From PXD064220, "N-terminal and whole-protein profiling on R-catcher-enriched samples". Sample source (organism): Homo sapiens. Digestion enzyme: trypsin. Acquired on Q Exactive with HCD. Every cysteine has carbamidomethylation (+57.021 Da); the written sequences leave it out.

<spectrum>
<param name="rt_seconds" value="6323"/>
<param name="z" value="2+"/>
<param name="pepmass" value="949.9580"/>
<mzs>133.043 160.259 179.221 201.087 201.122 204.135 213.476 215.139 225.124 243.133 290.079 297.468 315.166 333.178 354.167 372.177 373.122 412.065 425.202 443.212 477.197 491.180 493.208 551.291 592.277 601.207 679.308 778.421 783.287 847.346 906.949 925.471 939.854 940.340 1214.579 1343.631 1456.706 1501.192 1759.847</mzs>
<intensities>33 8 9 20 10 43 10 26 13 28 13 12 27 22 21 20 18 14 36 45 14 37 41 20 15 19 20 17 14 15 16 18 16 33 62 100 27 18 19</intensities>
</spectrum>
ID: EIEAIESDSFVQQTFR
Confidence: confident
PTMs: none | Error: -2.3 ppm | Intensity explained: 46% | Backbone bonds with an ion: 7 of 15 | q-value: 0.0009 | From protein: Serine/Arginine-related protein 53 (RSRC1, Q96IZ7) | Position in protein: 231-246 | Order taken from the database: E1-I2, S7-F10, V11-Q12, Q13-R16
Fragment assignments: 201.087 is internal-EA | 215.139 is a2 | 225.124 is b2-H2O | 243.133 is b2 | 354.167 is b3-H2O | 372.177 is b3 | 425.202 is b4-H2O | 443.212 is b4 | 551.291 is y4 | 778.421 is y6 | 1214.579 is y10 | 1343.631 is y11 | 1456.706 is y12